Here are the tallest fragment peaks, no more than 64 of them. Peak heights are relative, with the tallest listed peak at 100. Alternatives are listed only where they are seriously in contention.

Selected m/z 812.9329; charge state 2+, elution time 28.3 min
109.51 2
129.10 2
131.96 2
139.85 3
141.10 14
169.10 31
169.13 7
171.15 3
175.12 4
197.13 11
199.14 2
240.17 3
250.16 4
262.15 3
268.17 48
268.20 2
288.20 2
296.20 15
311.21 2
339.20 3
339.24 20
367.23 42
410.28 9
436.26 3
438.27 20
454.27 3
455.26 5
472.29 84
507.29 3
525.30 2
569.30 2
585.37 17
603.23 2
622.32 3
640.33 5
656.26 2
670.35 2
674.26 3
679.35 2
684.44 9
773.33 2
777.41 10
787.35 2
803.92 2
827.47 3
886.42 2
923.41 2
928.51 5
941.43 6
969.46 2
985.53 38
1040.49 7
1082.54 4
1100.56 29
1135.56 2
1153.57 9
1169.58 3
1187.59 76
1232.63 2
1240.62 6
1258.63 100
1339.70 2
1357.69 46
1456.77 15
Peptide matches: {"APVVASDGDEVIPLSR": "almost certain"}
Modified residues: none
Monoisotopic mass: 1623.8468 Da
Error: +2.7 ppm
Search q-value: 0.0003
Observed mass: 1623.851 Da
Specificity: one end was not made by the enzyme
Order not shown by the fragments: D9-E10, P13-L14
Fragment matches:
175.12,y1 +R
262.15,y2 +S
472.29,y4 +PL
585.37,y5 +I
684.44,y6 +V
928.51,y8 +DE
985.53,y9 +G
1100.56,y10 +D
1187.59,y11 +S
1258.63,y12 +A
1357.69,y13 +V
679.35,y13^2+
1456.77,y14 +V
777.41,y15^2+ +P
169.10,b2 +AP
268.17,b3 +V
367.23,b4 +V
438.27,b5 +A
525.30,b6 +S
640.33,b7 +D
941.43,b10 +GDE
1040.49,b11 +V
1153.57,b12 +I
454.27,y4-H2O
455.26,y4-NH3
1082.54,y10-H2O
1169.58,y11-H2O
1240.62,y12-H2O
1339.70,y13-H2O
670.35,y13-H2O^2+
250.16,b3-H2O
507.29,b6-H2O
622.32,b7-H2O
923.41,b10-H2O
1135.56,b12-H2O
1232.63,b13-H2O
141.10,a2
240.17,a3
339.24,a4
410.28,a5
803.92,prec-H2O^2+
169.13,PV-CO internal
171.15,VV-CO internal
197.13,PV internal
199.14,VV internal
296.20,PVV internal
569.30,PVVASD internal

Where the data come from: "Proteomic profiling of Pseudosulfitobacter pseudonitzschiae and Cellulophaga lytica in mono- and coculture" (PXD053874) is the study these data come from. The study covers Cellulophaga lytica and Pseudosulfitobacter pseudonitzschiae. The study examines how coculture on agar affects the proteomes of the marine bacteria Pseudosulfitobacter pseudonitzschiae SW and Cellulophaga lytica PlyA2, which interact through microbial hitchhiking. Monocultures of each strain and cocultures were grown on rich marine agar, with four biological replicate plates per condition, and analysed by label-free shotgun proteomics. The sample: material: cells from agar colonies; medium: RMAR agar (1.2% agar). The protease used was trypsin. Mass spectrometer: Orbitrap Exploris 480. Fragmentation method: HCD.